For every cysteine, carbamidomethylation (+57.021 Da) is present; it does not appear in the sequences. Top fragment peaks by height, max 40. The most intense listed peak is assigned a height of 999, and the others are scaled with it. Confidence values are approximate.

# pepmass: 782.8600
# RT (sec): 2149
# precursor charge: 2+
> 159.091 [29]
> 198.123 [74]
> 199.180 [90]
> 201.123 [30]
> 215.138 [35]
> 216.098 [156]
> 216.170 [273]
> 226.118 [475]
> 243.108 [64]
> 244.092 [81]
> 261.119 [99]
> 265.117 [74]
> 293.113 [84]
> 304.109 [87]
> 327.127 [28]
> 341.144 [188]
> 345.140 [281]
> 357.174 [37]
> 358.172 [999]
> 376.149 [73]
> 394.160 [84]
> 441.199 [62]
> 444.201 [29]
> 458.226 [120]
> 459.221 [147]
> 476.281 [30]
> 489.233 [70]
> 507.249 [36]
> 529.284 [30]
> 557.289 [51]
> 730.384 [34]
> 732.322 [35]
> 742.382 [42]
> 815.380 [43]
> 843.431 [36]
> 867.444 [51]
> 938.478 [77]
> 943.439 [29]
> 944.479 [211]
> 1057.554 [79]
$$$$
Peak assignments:
internal PQ-CO	198.123
b2	216.098
internal PQ	226.118
y2-H2O	243.108
y2-NH3	244.092
y2	261.119
internal YT	265.117
b3-H2O	327.127
y3-NH3	341.144
b3	345.140
internal NEI	357.174
y3	358.172
b4-NH3	441.199
b4	458.226
y4	459.221
b5	557.289
y6-H2O	732.322
b7	815.380
b8	943.439
Best match: TNEIVEEQYTPQN (very strong, 99%)
Molecular formula: C66H101N17O27
Monoisotopic mass: 1563.7053 Da
Precursor mass error: +0.1 ppm
Explained intensity: 67%
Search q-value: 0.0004
Protein match: Secretogranin-2 (SCG2, P20616)
Position in protein: 181-193
Cleavage: one end was not made by the enzyme
Residues the ladder does not order: T1-N2, Q12-N13

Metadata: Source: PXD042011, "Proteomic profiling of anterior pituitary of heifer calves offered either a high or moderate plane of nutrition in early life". This sample is of Bos taurus origin. The sample: material: anterior pituitary; time: 21 weeks of age. Protein digestion was performed with trypsin. Acquisition: HCD on Q Exactive HF.